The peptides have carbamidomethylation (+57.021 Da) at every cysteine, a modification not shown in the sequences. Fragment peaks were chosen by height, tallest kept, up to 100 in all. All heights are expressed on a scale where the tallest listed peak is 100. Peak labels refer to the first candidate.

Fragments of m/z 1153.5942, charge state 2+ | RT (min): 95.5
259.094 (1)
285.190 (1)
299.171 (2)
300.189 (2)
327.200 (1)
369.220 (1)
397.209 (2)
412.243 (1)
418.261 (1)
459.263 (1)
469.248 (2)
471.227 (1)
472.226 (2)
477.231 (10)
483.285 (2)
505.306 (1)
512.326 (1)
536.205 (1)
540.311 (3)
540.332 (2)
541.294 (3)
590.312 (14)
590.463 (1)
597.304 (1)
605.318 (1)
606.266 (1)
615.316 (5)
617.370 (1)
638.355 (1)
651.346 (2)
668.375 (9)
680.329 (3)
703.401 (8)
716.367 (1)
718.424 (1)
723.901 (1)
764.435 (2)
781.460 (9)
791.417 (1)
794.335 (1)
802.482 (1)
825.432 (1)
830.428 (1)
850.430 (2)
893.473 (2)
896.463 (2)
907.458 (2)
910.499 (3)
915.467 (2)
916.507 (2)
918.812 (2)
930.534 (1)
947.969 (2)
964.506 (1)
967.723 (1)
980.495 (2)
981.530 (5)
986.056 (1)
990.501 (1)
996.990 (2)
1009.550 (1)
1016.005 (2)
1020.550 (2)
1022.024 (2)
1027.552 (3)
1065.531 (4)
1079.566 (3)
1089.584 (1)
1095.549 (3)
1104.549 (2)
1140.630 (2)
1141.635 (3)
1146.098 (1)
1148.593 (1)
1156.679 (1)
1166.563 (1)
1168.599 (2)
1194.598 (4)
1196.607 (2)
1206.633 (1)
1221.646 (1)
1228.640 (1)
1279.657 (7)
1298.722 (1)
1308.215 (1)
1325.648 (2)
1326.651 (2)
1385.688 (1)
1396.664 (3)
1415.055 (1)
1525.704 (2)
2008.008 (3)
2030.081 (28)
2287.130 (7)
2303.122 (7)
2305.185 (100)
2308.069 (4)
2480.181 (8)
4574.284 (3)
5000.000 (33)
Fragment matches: y5 (680.329) | y7 (850.430) | y8 (907.458) | y10 (1065.531) | y11 (1166.563) | y12 (1279.657) | y20 (2030.081) | b6 (615.316) | b10 (1027.552) | b11 (1140.630) | b13 (1298.722) | y9-H2O (990.501) | b4-H2O (469.248) | b6-H2O (597.304) | b9-H2O (896.463) | b10-H2O (1009.550)
Ranking:
* EFPIGAGELIITGTGGLQFEEK: 0.90
Mods: none; Chemical formula: C105H164N24O34; Intensity explained: 16%; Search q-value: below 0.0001; Measured neutral mass: 2305.174 Da

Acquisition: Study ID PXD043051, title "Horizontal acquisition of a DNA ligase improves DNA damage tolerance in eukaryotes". Origin (species): Adineta vaga. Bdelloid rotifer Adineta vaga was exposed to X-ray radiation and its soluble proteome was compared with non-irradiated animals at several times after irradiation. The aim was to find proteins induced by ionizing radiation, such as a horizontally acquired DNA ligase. The sample: material: whole animal soluble protein extract. Digestion was done with trypsin. Spectra were acquired on timsTOF Pro.